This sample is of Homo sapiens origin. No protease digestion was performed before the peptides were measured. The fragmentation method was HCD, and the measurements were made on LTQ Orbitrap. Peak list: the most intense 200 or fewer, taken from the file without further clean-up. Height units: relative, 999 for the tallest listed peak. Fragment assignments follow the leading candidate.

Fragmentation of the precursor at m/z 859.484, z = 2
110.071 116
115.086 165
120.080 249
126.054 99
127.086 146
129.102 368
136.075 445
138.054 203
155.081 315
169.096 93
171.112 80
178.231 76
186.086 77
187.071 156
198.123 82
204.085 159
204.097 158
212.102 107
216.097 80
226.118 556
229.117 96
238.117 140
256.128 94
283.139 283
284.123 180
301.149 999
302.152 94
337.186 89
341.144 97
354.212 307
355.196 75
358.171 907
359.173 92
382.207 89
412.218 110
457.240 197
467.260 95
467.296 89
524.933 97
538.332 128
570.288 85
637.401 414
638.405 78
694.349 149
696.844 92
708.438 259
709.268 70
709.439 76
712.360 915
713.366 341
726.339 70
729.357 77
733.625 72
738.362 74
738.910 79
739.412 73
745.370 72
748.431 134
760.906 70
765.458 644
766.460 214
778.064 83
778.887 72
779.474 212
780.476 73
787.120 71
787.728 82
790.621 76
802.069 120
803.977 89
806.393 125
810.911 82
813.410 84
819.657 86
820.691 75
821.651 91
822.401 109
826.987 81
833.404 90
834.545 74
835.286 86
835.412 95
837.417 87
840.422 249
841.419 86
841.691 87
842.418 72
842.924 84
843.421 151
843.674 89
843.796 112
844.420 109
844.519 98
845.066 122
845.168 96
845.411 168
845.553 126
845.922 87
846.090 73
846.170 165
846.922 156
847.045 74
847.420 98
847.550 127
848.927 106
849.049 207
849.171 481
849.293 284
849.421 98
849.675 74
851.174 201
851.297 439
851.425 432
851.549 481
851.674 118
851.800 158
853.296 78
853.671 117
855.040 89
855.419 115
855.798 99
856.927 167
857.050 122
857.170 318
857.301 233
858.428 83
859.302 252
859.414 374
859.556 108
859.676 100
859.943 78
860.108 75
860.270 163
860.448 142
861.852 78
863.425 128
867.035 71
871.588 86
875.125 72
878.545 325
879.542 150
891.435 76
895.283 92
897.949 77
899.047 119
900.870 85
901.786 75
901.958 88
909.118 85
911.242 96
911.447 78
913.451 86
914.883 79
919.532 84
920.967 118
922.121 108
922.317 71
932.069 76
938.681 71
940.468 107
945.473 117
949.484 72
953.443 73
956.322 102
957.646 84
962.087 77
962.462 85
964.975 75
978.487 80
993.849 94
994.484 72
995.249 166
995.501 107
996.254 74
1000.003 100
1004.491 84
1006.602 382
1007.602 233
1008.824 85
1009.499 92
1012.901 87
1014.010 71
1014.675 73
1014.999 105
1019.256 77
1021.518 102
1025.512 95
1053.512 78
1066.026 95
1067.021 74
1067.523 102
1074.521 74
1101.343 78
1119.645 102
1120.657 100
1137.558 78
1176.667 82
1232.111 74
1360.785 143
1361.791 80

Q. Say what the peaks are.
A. 186.086 [y2-H2O], 187.071 [y2-NH3], 204.097 [y2], 238.117 [internal PGT-H2O], 256.128 [internal PGT], 283.139 [y3-H2O], 284.123 [y3-NH3], 301.149 [y3], 302.152 [y3 13C], 341.144 [y4-NH3], 354.212 [internal PQK], 355.196 [internal PGTV], 358.171 [y4], 359.173 [y4 13C], 382.207 [internal VQPG], 412.218 [internal PGTVG], 457.240 [y5], 467.260 [b5], 467.296 [internal IPQK], 538.332 [internal PQKIA], 637.401 [internal PQKIAV], 638.405 [internal PQKIAV 13C], 694.349 [y8-H2O], 708.438 [b7], 709.439 [b7 13C], 712.360 [y8], 713.366 [y8 13C], 738.910 [y15^2], 739.412 [y15^2 13C], 779.474 [b8], 780.476 [b8 13C], 822.401 [y9-H2O], 840.422 [y9], 841.419 [y9 13C], 842.418 [y9 13C2], 878.545 [b9], 879.542 [b9 13C], 1006.602 [b10], 1007.602 [b10 13C], 1360.785 [b14], 1361.791 [b14 13C]

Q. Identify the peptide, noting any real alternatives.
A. AGIPQKIAVQPGTVGPQG
Confidence: high

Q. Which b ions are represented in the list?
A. b5, b7, b8, b9, b10 and b14.

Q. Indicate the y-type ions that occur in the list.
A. y2, y3, y4, y5, y8, y9 and y15.